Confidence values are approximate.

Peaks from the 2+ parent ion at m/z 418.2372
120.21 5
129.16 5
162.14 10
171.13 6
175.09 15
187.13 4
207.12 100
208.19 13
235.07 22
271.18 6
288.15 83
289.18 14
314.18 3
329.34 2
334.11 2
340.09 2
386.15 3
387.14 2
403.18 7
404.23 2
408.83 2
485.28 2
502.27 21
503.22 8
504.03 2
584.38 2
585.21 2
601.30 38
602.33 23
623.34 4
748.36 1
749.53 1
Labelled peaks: y1 at 175.09 | y2 at 288.15 | y3 at 403.18 | y4 at 502.27 | y5 at 601.30 | b2 at 235.07 | b3 at 334.11 | y2-17 at 271.18 | y3-17 at 386.15 | y4-17 at 485.28 | a2 at 207.12 | Imm-F at 120.21 | y3 isotope at 404.23 | y4 isotope at 503.22
Assignment: SFVVDLR 0.99
Mods: none
Molecular formula: C38H62N10O11
Calculated monoisotopic mass: 834.4600 Da
Precursor mass error: -0.1 ppm
Bond coverage: 5 of 6
Neutral mass: 834.460 Da

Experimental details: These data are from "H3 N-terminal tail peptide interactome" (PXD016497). The origin of the sample is Xenopus laevis. Sample conditions: material: egg extract; extract: biotinylated H3.3 N-terminal tail peptide pull-down, streptavidin beads. The sample was digested using trypsin. MS2 spectra: HCD, acquired on Orbitrap Fusion. Fragment masses are of low resolution, good to about 0.5 m/z.